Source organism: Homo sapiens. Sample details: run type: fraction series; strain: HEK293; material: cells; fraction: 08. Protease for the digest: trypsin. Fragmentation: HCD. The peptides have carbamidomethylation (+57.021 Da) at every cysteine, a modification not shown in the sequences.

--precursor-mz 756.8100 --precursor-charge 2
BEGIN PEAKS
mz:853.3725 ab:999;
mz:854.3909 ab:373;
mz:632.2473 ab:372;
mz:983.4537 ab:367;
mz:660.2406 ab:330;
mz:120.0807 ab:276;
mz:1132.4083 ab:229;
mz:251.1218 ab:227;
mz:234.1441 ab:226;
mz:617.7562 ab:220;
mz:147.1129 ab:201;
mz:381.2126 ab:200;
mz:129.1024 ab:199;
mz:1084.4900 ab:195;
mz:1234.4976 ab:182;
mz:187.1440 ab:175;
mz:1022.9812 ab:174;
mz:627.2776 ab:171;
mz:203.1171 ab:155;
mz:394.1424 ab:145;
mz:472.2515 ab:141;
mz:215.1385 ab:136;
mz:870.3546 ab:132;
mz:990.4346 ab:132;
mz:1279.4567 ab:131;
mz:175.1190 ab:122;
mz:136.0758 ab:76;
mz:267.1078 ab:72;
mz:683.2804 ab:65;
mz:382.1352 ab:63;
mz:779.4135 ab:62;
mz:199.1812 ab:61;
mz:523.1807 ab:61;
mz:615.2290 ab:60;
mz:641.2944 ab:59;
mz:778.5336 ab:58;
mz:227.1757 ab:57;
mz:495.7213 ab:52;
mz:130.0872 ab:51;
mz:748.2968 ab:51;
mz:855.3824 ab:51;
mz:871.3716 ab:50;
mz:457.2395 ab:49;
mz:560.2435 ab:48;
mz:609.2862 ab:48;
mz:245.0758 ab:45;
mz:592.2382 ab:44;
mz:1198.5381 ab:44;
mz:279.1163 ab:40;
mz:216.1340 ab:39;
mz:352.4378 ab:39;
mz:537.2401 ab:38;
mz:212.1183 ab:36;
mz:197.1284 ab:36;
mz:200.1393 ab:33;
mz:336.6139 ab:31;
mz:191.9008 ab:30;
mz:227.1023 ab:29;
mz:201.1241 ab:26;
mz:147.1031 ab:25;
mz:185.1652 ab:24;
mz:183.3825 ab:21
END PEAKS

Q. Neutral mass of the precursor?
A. 1511.605 Da, found by subtracting 1.00728 from the m/z and multiplying the difference by 2.

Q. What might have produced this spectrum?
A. FMDQ(+0.98)HPEMDFSK
Chance of being right: 0.99

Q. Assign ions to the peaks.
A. 120.0807 (Imm-F), 129.1024 (y1-18), 130.0872 (y1-17), 147.1129 (y1), 216.1340 (y2-18), 227.1023 (internal-PE), 234.1441 (y2), 245.0758 (internal-DQ(+0.98)), 251.1218 (a2), 267.1078 (internal-Q(+0.98)H), 279.1163 (b2), 381.2126 (y3), 382.1352 (internal-DQ(+0.98)H), 394.1424 (b3), 495.7213 (y8(2+)), 523.1807 (b4), 560.2435 (y9(2+)), 617.7562 (y10(2+)), 627.2776 (y5), 632.2473 (a5), 660.2406 (b5), 683.2804 (y11(2+)), 748.2968 (precursor-17(2+)), 853.3725 (y7), 990.4346 (y8), 1132.4083 (b9), 1234.4976 (y10), 1279.4567 (b10)

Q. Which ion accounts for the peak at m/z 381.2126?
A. m/z 381.2126 is y3: the last 3 residues (FSK), charge 1+.